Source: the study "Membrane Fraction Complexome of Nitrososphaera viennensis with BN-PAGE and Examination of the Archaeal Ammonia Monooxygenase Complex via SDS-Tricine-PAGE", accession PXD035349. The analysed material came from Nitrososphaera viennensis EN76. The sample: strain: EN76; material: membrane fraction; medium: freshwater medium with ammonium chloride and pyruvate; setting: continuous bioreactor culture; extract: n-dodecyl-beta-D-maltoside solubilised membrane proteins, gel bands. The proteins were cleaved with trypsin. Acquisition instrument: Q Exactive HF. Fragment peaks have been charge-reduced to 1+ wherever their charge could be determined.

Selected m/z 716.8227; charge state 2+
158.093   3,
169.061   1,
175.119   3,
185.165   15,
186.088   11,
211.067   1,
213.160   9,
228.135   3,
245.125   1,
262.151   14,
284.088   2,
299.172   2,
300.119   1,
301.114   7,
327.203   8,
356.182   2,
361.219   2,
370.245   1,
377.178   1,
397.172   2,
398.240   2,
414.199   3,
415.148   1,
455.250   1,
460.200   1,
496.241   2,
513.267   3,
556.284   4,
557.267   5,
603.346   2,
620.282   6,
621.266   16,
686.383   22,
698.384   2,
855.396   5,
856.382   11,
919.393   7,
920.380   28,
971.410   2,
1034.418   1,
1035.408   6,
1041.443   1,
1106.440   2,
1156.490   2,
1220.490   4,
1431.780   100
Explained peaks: 175.119 -> y1 +R | 262.151 -> y2 +S | 377.178 -> y3 +N(+0.98) | 621.266 -> y5 +PM(+15.99) | 920.380 -> y8 +PSD | 1035.408 -> y9 +D | 1106.440 -> y10 +A | 1220.490 -> y11 +N | 213.160 -> b2 +VL | 327.203 -> b3 +N | 398.240 -> b4 +A | 513.267 -> b5 +D | 158.093 -> y1-NH3 | 245.125 -> y2-NH3 | 557.267 -> y5-CH4SO | 856.382 -> y8-CH4SO | 971.410 -> y9-CH4SO | 1156.490 -> y11-CH4SO | 496.241 -> b5-NH3 | 185.165 -> a2 | 370.245 -> a4 | 299.172 -> int. LNA | 300.119 -> int. DPS | 301.114 -> int. NAD | 397.172 -> int. PSDP | 414.199 -> int. LNAD | 415.148 -> int. DPSD
Top hit: VLNADPSDPM(+15.99)N(+0.98)SR, fairly confident; VLNADPSDP(+15.99)MN(+0.98)SR, doubtful
Mods: oxidation on M10 and deamidation on N11 | Theoretical neutral mass: 1431.6300 Da | Mass error: +0.6 ppm | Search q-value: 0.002 | From protein: Uncharacterized protein (NVIE_1457, A0A060HQ44) | Position in protein: 62-74 | Species: Nitrososphaera viennensis | Order not fixed by the main ion series: V1-L2, P6-D8, P9-M10